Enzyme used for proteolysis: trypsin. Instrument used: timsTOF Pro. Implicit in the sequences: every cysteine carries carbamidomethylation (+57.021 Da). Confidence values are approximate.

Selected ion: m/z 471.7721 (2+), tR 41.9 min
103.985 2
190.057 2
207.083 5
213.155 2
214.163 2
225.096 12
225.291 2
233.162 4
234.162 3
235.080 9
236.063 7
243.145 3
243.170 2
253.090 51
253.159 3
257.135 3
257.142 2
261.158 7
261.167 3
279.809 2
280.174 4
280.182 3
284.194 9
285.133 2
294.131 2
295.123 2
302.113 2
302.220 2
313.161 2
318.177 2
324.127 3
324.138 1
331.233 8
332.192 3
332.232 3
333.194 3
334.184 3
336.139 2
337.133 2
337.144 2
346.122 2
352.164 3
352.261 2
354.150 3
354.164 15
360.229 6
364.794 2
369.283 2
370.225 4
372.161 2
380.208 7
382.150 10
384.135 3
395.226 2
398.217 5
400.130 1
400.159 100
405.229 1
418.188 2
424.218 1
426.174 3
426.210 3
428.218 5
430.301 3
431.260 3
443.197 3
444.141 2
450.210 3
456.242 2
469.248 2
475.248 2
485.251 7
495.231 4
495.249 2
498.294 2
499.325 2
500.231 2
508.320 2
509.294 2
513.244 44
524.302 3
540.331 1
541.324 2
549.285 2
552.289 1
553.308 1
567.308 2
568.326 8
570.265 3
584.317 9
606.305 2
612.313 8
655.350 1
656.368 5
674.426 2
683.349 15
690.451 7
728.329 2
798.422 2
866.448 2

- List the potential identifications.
    DHFLVALK - 0.98

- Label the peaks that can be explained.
  331.23,y3
430.30,y4
690.45,y6
253.09,b2
400.16,b3
513.24,b4
612.31,b5
683.35,b6
243.17,y2-NH3
235.08,b2-H2O
382.15,b3-H2O
495.23,b4-H2O
225.10,a2
372.16,a3
485.25,a4
584.32,a5
655.35,a6
233.16,internal FL-CO
261.16,internal FL
284.19,internal LVA
285.13,internal HF
360.23,internal FLV
398.22,internal HFL
431.26,internal FLVA

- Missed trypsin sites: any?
  There are none.

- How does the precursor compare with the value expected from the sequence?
  We calculate m/z 471.7740, so the error is -4.0 ppm.